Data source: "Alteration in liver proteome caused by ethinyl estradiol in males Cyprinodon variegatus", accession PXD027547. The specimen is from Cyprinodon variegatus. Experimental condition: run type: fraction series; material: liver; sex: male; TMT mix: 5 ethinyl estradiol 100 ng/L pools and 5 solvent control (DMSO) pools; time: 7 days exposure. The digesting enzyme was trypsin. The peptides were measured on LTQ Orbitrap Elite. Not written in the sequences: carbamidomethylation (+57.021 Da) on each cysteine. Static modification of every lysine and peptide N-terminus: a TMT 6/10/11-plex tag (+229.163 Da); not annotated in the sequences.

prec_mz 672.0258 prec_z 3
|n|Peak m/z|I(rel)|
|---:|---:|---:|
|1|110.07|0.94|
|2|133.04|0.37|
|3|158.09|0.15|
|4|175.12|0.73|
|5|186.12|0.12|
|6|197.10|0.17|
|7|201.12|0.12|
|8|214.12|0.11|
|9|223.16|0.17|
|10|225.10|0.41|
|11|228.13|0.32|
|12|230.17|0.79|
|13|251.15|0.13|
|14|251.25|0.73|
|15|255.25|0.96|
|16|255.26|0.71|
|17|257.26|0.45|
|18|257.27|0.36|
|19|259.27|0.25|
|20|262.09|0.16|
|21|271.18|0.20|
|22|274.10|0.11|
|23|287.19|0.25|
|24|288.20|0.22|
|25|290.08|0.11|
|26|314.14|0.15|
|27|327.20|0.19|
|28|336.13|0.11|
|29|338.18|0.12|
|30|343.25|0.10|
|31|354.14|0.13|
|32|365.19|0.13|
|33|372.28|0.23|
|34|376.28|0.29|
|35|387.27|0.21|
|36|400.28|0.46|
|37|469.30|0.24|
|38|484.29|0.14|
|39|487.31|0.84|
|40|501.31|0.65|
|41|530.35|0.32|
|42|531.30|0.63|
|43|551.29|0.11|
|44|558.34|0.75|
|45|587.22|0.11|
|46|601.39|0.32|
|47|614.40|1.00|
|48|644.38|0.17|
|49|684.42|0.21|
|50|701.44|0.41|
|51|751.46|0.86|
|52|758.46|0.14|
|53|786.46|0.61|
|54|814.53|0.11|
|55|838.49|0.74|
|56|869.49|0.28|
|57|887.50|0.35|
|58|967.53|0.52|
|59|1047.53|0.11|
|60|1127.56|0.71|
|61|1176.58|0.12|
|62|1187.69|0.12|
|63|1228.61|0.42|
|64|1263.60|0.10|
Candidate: GLSADITCESHLNVLR
Match probability: 99%
Modified residues: only the fixed ones; Formula: C82[13C]4H145N24[15N]O28S; Mass error: +2.0 ppm; Explained intensity: 72%; Backbone bonds with an ion: 14 of 15; Source protein: Amylo-alpha-1, 6-glucosidase, 4-alpha-glucanotransferase a (A0A3Q2DR60); Residues: 272-287; Precursor neutral mass: 2013.056 Da; Stretches of unproven order: D5-I6
Assigned peaks: 614.40 y5; 110.07 immonium H; 751.46 y6; 487.31 b3; 230.17 intact tag; 558.34 b4; 838.49 y7; 175.12 y1; 1127.56 y9; 501.31 y4; 786.46 b6; 967.53 y8; 400.28 b2; 1228.61 y10; 225.10 SH internal; 133.04 immonium C(cam); 887.50 b7; 530.35 a4; 228.13 LN internal; 869.49 b7-H2O; 287.19 b1; 469.30 b3-H2O; 372.28 a2; 288.20 y2; 387.27 y3; 271.18 y2-NH3; 327.20 LNV internal; 223.16 HL-CO internal; 197.10 SH-CO internal; 262.09 TC internal; 158.09 y1-NH3; 758.46 a6; 484.29 y4-NH3; 251.15 HL internal; 354.14 ESH internal; 365.19 HLN internal; 338.18 SHL internal; 186.12 NV-CO internal; 1176.58 b9; 201.12 LS internal; 290.08 CE internal; 336.13 ESH-H2O internal; 214.12 NV internal; 1047.53 b8; 274.10 SAD internal; 1263.60 b10